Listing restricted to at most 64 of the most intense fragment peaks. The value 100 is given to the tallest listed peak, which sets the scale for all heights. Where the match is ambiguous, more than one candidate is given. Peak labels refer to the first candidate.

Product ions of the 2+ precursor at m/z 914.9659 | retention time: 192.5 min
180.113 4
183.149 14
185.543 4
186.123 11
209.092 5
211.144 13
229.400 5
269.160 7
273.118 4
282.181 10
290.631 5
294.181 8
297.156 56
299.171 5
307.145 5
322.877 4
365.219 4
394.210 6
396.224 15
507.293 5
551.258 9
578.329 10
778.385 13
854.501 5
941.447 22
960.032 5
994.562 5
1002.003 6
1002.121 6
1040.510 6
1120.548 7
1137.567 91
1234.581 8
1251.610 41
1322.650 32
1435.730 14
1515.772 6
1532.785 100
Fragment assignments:
183.15,PL-CO internal
211.14,PL internal
269.16,a3+
273.12,y2-NH3+
282.18,PLA internal
297.16,b3+
299.17,LAN internal
394.21,b4+
396.22,PLAN internal
507.29,b5+
551.26,y4+
578.33,b6+
778.39,y6+
941.45,y7+
1040.51,y8+
1120.55,y9-NH3+
1137.57,y9+
1234.58,y10-NH3+
1251.61,y10+
1322.65,y11+
1435.73,y12+
1515.77,y13-NH3+
1532.79,y13+
Putative peptide: PAQPLANPVYNINFDR
P(correct): 0.90
PTMs: none | Molecular formula: C83H125N23O24 | Precursor error: -5.2 ppm | Share of listed intensity explained: 86% | Bonds covered: 9 of 15 | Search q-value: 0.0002 | From protein: Uncharacterized protein (CT1804, Q8KBI3) | Protein positions: 155-170 | Organism: Chlorobaculum tepidum | Peptide ends: one end was not made by the enzyme

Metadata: Derived from Chlorobaculum tepidum TLS. Recorded for this sample: material: whole cell lysate; time: 40 hours post incubation. Proteins were proteolysed with trypsin. Fragmentation used: HCD.